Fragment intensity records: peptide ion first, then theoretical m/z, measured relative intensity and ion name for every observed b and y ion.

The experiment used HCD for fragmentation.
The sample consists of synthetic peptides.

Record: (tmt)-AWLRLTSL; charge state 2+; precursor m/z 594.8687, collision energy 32
132.102 20 y1
219.134 80 y2
301.207 70 b1
320.182 20 y3
378.740 100 b4^2+
435.282 20 b5^2+
485.805 50 b6^2+
487.287 40 b2
529.321 80 b7^2+
589.367 20 y5
600.371 50 b3
702.451 20 y6
888.530 60 y7

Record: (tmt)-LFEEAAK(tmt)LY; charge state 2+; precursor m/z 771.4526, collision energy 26
343.254 41 b1
490.323 17 b2
619.365 21 b3
624.374 64 b7^2+
652.423 12 y3
680.916 100 b8^2+
723.460 12 y4
748.408 22 b4
794.497 22 y5
819.445 12 b5
890.482 10 b6
923.540 16 y6
1052.583 13 y7
1199.651 30 y8

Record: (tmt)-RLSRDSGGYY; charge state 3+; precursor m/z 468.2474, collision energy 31
182.081 36 y1
345.145 3 y2
429.261 20 b5^2+
472.777 1 b6^2+
501.288 9 b7^2+
529.799 100 b8^2+
611.331 37 b9^2+
1058.590 2 b8

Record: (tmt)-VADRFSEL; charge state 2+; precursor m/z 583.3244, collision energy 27
132.102 10 y1
261.145 7 y2
329.239 28 b1
336.206 39 b4^2+
348.177 6 y3
400.276 8 b2
409.740 13 b5^2+
453.256 11 b6^2+
515.303 69 b3
517.777 100 b7^2+
651.346 75 y5
837.410 30 y7

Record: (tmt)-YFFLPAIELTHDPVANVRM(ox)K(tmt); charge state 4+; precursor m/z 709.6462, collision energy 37
376.276 10 y1
393.234 12 b1
471.261 10 y10^3+
504.943 3 y11^3+
523.311 2 y2
540.302 27 b2
542.638 2 y12^3+
580.345 73 y8^2+
623.347 3 y14^3+
637.858 22 y9^2+
679.377 3 y16^3+
687.370 60 b3
706.388 22 y10^2+
756.911 17 y11^2+
800.454 100 b4
813.453 8 y12^2+
838.948 10 b12^2+
877.975 5 y13^2+
892.524 2 y5
897.507 2 b5
968.544 37 b6
1018.562 2 y16^2+
1081.628 7 b7
1159.682 5 y8
1210.671 12 b8
1323.755 2 b9

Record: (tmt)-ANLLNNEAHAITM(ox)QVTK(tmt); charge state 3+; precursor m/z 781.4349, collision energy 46
301.207 27 b1
376.276 51 y1
415.250 73 b2
477.323 43 y2
528.334 100 b3
576.392 17 y3
603.825 8 b9^2+
639.344 3 b10^2+
641.418 67 b4
704.450 9 y4
755.461 50 b5
851.486 2 y5
869.504 32 b6
952.534 1 y6
998.547 43 b7
1069.584 30 b8
1206.643 1 b9

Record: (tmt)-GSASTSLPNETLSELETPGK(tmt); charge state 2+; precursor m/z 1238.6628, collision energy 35
287.192 5 b1
374.224 9 b2
376.276 37 y1
433.297 3 y2
445.261 8 b3
530.350 100 y3
532.293 12 b4
631.398 34 y4
633.341 15 b5
720.373 54 b6
760.440 14 y5
833.457 63 b7
873.524 15 y6
1002.567 6 y7
1044.552 6 b9
1089.599 15 y8
1173.595 9 b10
1202.683 6 y9
1274.643 11 b11
1303.731 8 y10
1387.727 8 b12
1474.759 3 b13
1603.801 6 b14
1643.869 25 y13
1716.885 5 b15
1756.953 3 y14
1845.928 5 b16
1946.976 5 b17

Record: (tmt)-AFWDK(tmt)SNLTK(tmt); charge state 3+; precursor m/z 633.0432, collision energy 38
301.207 68 b1
376.276 41 y1
448.276 48 b2
477.323 36 y2
553.824 14 b5^2+
574.874 100 y6^2+
590.407 17 y3
597.340 9 b6^2+
634.355 12 b3
654.361 30 b7^2+
704.450 14 y4
710.903 14 b8^2+
725.427 24 y8^2+
749.382 59 b4
761.427 7 b9^2+
791.482 20 y5
798.961 26 y9^2+
1148.740 2 y6

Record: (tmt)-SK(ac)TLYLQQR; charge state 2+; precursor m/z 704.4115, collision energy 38
175.119 84 y1
303.178 16 y2
317.202 31 b1
351.223 7 b4^2+
431.236 15 y3
432.755 9 b5^2+
487.308 33 b2
489.297 2 b6^2+
544.320 24 y4
546.314 1 y8^2+
588.355 58 b3
701.440 100 b4
707.383 24 y5
820.468 21 y6
864.503 90 b5
921.515 27 y7
977.587 37 b6
1091.621 20 y8
1105.646 17 b7
1233.704 12 b8

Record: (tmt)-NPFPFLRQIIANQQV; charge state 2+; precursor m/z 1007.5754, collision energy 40
118.086 2 y1
246.145 3 y2
344.213 100 b1
441.266 20 b2
551.324 11 b7^2+
588.334 32 b3
615.353 8 b8^2+
671.895 6 b9^2+
728.437 5 b10^2+
763.956 3 b11^2+
820.977 5 b12^2+
832.456 13 b5
885.007 3 b13^2+
945.540 8 b6
1069.611 3 y9
1101.641 2 b7
1182.695 4 y10
1329.764 2 y11
1426.817 14 y12
1526.905 2 b11
1640.947 2 b12
1670.938 11 y14

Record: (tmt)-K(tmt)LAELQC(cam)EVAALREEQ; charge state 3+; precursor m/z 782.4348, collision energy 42
147.076 11 y1
294.218 19 b1^2+
350.760 21 b2^2+
386.278 38 b3^2+
450.800 100 b4^2+
507.342 25 b5^2+
561.263 6 y4
571.371 33 b6^2+
587.428 16 b1
651.386 12 b7^2+
674.347 6 y5
700.512 6 b2
715.908 20 b8^2+
745.384 10 y6
765.442 7 b9^2+
771.549 8 b3
800.960 5 b10^2+
816.421 23 y7
900.592 16 b4
915.489 15 y8
1013.676 5 b5
1044.532 8 y9
1141.734 3 b6
1204.563 14 y10
1332.621 4 y11
1445.705 2 y12

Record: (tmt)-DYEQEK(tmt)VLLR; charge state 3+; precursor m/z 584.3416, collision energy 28
175.119 100 y1
288.203 6 y2
345.197 35 b1
401.287 3 y3
429.310 26 y5^2+
493.832 6 y6^2+
500.355 4 y4
508.260 5 b2
557.861 58 y7^2+
622.382 4 y8^2+
626.335 29 b6^2+
637.303 22 b3
675.869 34 b7^2+
703.914 28 y9^2+
732.411 41 b8^2+
765.362 2 b4
788.953 61 b9^2+
894.404 7 b5